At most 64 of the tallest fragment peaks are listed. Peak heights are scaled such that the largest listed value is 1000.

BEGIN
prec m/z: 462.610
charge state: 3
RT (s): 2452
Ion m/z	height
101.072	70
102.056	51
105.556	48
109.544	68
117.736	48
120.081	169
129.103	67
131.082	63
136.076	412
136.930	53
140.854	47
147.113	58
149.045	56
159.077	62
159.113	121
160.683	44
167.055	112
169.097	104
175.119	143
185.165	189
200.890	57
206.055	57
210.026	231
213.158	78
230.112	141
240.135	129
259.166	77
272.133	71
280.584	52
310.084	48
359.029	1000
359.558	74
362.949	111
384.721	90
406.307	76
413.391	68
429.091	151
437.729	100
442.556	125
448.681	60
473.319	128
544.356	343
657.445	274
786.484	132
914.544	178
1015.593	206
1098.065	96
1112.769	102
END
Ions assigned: y5 (544.356) | y6 (657.445) | y9 (1015.593) | y8 (914.544) | y7 (786.484) | b3-18 (240.135) | y4 (473.319) | a2 (159.113) | b2-18 (169.097) | imm(Q) (101.072) | y1-18 (129.103) | y1 (147.113) | imm(E) (102.056)
First choice: VSALTQEIAAVRK
Certainty: firm
Modified residues: none
Calculated mass: 1384.8038 Da
Matched intensity: 30%
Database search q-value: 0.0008
Protein: Methyl-galactoside transport system permease (HMPREF9195_01201, A0AA87NM37)
Position in protein: 51-63
Neutral mass: 1384.808 Da

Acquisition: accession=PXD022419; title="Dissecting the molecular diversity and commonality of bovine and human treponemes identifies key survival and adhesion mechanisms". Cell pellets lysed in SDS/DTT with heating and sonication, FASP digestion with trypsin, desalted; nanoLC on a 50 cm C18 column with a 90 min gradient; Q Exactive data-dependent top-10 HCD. Conditions of this sample: material: cell pellet. The protein sample was treated with trypsin for digestion. Tandem mass spectra were obtained on Q Exactive.